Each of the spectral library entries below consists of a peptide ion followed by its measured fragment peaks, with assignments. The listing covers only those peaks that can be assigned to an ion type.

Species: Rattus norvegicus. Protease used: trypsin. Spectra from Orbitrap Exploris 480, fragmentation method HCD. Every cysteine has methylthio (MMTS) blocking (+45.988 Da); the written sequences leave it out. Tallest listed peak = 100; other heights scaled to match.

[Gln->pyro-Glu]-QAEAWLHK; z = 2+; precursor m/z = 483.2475
(110.0712,45) <Imm-H>
(129.1023,22) <y1-H2O+>
(130.0862,31) <y1-NH3+>
(147.1127,64) <y1+>
(155.0814,71) <a2+>
(159.0914,73) <Imm-W>
(173.0917,10) <int(AE-CO)>
(183.0763,63) <b2+>
(201.0870,20) <int(AE)>
(223.1542,7) <int(LH-CO)>
(230.1280,4) <int(AW-CO)>
(251.1503,36) <int(LH)>
(258.1224,9) <int(AW)>
(266.1612,36) <y2-H2O+>
(283.6576,3) <y4-NH3++>
(284.1244,19) <a3+>
(284.1710,100) <y2+>
(292.1714,6) <y4++>
(294.1103,3) <b3-H2O+>
(312.1188,85) <b3+>
(327.6892,30) <y5++>
(355.1601,7) <a4+>
(365.1447,5) <b4-H2O+>
(369.1540,3) <int(EAW-H2O)>
(379.2451,8) <y3-H2O+>
(383.1541,36) <b4+>
(383.2065,37) <y6-H2O++>
(387.1687,2) <int(EAW)>
(392.2117,10) <y6++>
(397.2556,69) <y3+>
(427.7292,7) <y7++>
(437.2298,19) <int(WLH)>
(474.2409,16) <prec-H2O++>
(508.2669,8) <int(AWLH)>
(541.2369,11) <a5+>
(551.2234,3) <b5-H2O+>
(565.3250,4) <y4-H2O+>
(569.2344,30) <b5+>
(583.3349,85) <y4+>
(654.3723,71) <y5+>
(682.3162,4) <b6+>
(765.4028,18) <y6-H2O+>
(783.4147,18) <y6+>
(819.3781,8) <b7+>
ID confidence: very strong, 99%

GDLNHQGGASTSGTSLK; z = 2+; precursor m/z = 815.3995
(110.0711,18) <Imm-H>
(129.1021,20) <y1-H2O+>
(130.0861,14) <y1-NH3+>
(147.1131,30) <y1+>
(252.1079,7) <int(NH)>
(260.1956,17) <y2+>
(266.1259,8) <int(HQ)>
(286.1403,8) <b3+>
(347.2291,16) <y3+>
(365.1912,6) <int(LNH)>
(448.2754,11) <y4+>
(505.2990,7) <y5+>
(509.2486,26) <a5+>
(537.2404,40) <b5+>
(592.3301,15) <y6+>
(615.8076,55) <y13++>
(633.2787,8) <b14-H2O++>
(647.2910,9) <b6-H2O+>
(648.2782,7) <b6-NH3+>
(665.3020,51) <b6+>
(672.8307,31) <y14++>
(676.8050,6) <b15-H2O++>
(693.3752,7) <y7+>
(720.8477,11) <y15-NH3++>
(722.3217,9) <b7+>
(729.3658,37) <y15++>
(779.3506,16) <b8+>
(780.3989,17) <y8+>
(806.3879,39) <prec-H2O++>
(806.8849,100) <prec-NH3++>
(850.3852,8) <b9+>
(908.4669,16) <y10+>
(947.4819,8) <y11-H2O+>
(965.4872,88) <y11+>
(1020.4443,7) <b11-H2O+>
(1076.5243,23) <y12-NH3+>
(1093.5488,48) <y12+>
(1182.5236,7) <b13+>
(1230.6108,22) <y13+>
(1283.5585,9) <b14+>
(1370.5927,8) <b15+>
ID confidence: very strong, 99%

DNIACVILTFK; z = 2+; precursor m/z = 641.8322
(120.0808,44) <Imm-F>
(129.1025,9) <y1-H2O+>
(130.0864,5) <y1-NH3+>
(147.1133,11) <y1+>
(202.0826,8) <a2+>
(212.0666,7) <b2-H2O+>
(213.0510,8) <b2-NH3+>
(230.0770,100) <b2+>
(294.1808,12) <y2+>
(315.1682,7) <a3+>
(320.1089,4) <int(ACV)>
(343.1613,25) <b3+>
(362.1588,6) <int(CVI)>
(395.2318,14) <y3+>
(433.1957,8) <int(IACV)>
(508.3072,14) <y4+>
(621.3913,14) <y5+>
(720.4719,12) <y6+>
(869.4609,42) <y7+>
(940.5012,64) <y8+>
(1053.5859,13) <y9+>
ID confidence: very strong, 99%

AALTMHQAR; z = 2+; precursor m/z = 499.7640
(110.0713,40) <Imm-H>
(115.0866,31) <a2+>
(143.0815,33) <b2+>
(157.1341,5) <int(AL-CO)>
(175.1192,14) <y1+>
(185.1288,5) <int(AL)>
(187.1452,10) <int(LT-CO)>
(197.1299,4) <int(LT-H2O)>
(215.1395,14) <int(LT)>
(246.1561,8) <y2+>
(256.1410,12) <y4++>
(256.1675,11) <b3+>
(266.1263,4) <int(HQ)>
(321.6613,11) <y5++>
(339.2036,11) <b4-H2O+>
(357.2139,8) <b4+>
(363.1808,5) <y6-H2O++>
(372.1839,32) <y6++>
(374.2138,20) <y3+>
(419.7195,6) <y7-H2O++>
(428.7256,38) <y7++>
(455.2401,9) <y8-H2O++>
(464.2469,27) <y8++>
(490.7570,42) <prec-H2O++>
(511.2729,65) <y4+>
(642.3151,71) <y5+>
(725.3574,4) <y6-H2O+>
(726.3314,4) <y6-NH3+>
(743.3608,100) <y6+>
(753.3626,4) <b7+>
(856.4445,40) <y7+>
ID confidence: very strong, 99%